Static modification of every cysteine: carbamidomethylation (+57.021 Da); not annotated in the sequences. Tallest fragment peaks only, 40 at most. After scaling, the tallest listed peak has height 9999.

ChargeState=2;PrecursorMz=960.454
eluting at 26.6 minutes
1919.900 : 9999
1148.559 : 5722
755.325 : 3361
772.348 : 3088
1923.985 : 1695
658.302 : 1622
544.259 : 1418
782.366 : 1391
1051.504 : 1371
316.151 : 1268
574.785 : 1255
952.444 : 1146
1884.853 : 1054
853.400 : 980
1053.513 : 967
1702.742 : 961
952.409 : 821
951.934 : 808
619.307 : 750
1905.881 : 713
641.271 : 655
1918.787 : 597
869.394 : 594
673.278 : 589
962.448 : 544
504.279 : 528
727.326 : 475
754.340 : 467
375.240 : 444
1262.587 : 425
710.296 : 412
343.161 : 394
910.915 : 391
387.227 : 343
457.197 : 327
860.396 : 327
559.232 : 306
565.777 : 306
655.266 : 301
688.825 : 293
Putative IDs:
* VTDVENNPPTAYDETVR - 99%
Modifications: none; Elemental formula: C81H126N22O32; Monoisotopic mass: 1918.8908 Da; Bond coverage: 12 of 16; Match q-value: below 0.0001; Order taken from the database: V4-E5, P9-T10, T15-R17
Interpreted peaks: 1919.900 -> prec, 1148.559 -> y10, 755.325 -> b7-NH3, 772.348 -> b7, 658.302 -> b6, 544.259 -> b5, 782.366 -> y6, 1051.504 -> y9, 316.151 -> b3, 574.785 -> y10^2, 952.444 -> prec-NH3^2 13C, 853.400 -> y7, 1702.742 -> y15-NH3, 951.934 -> prec-NH3^2, 619.307 -> y5, 641.271 -> b6-NH3, 869.394 -> b8, 504.279 -> y4, 754.340 -> b7-H2O, 375.240 -> y3, 1262.587 -> y11, 343.161 -> internal-VEN, 910.915 -> y16^2, 860.396 -> y15^2, 565.777 -> y10-H2O^2, 688.825 -> y12^2

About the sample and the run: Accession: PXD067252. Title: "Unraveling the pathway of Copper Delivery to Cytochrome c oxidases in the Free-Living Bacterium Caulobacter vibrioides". The material is from Caulobacter vibrioides NA1000. Peptides were produced with trypsin as the protease. Source instrument: timsTOF Pro.